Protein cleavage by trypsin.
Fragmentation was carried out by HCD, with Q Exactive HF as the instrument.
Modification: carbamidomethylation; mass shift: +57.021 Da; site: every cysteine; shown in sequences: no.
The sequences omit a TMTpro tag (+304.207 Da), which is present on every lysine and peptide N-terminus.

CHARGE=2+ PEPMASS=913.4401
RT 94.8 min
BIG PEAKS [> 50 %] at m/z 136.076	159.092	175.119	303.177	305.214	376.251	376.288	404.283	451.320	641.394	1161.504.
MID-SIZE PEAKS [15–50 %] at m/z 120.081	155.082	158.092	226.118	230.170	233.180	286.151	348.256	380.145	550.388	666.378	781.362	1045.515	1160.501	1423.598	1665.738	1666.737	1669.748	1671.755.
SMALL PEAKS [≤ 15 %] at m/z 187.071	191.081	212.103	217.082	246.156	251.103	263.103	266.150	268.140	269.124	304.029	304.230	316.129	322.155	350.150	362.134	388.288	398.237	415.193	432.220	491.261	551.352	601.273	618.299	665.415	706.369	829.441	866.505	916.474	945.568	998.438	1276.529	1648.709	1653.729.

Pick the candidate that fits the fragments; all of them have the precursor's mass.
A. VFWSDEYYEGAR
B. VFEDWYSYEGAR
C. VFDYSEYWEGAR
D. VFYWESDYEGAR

Option C. How many b and y ions does each candidate match? 6 for A, 6 for B, 13 for C and 6 for D.

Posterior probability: 0.99
Ions assigned:
* 175.119 = y1 +R
* 246.156 = y2 +A
* 303.177 = y3 +G
* 432.220 = y4 +E
* 618.299 = y5 +W
* 781.362 = y6 +Y
* 1160.501 = y9 +YSE
* 404.283 = b1 +V
* 551.352 = b2 +F
* 666.378 = b3 +D
* 829.441 = b4 +Y
* 916.474 = b5 +S
* 1045.515 = b6 +E
* 158.092 = y1-NH3
* 286.151 = y3-NH3
* 415.193 = y4-NH3
* 601.273 = y5-NH3
* 376.288 = a1
* 187.071 = internal EG
* 217.082 = internal SE
* 251.103 = internal YS
* 263.103 = internal FD
* 316.129 = internal WE
* 322.155 = internal YW-CO
* 350.150 = internal YW
* 362.134 = internal YSE-H2O
* 380.145 = internal YSE
* 120.081 = immonium F
* 136.076 = immonium Y
* 159.092 = immonium W
* 305.214 = whole tag